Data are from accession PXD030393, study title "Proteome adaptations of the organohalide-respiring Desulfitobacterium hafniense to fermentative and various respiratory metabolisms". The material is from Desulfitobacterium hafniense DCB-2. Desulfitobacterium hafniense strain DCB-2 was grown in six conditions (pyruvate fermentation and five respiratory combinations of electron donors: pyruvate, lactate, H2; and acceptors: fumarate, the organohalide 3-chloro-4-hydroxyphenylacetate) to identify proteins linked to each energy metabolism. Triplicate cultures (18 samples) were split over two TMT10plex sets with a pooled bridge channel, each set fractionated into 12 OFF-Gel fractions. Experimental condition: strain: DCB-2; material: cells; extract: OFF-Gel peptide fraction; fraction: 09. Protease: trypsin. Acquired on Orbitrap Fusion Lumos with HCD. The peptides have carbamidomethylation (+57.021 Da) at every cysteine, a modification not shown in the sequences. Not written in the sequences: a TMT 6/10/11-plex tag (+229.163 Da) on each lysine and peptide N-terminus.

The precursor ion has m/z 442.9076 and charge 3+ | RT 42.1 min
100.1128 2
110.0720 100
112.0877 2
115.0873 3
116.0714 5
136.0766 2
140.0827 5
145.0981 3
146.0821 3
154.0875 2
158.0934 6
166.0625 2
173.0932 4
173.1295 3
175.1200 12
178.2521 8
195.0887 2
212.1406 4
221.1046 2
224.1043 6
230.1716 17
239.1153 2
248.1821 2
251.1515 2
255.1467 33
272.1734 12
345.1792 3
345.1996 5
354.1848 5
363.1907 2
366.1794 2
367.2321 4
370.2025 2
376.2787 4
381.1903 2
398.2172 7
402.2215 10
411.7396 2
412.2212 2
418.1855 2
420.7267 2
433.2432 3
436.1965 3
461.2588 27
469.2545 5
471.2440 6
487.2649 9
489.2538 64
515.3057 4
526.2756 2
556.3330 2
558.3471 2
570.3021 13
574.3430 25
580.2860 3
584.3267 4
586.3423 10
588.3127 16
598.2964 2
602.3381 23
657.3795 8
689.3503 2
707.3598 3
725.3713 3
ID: no confident match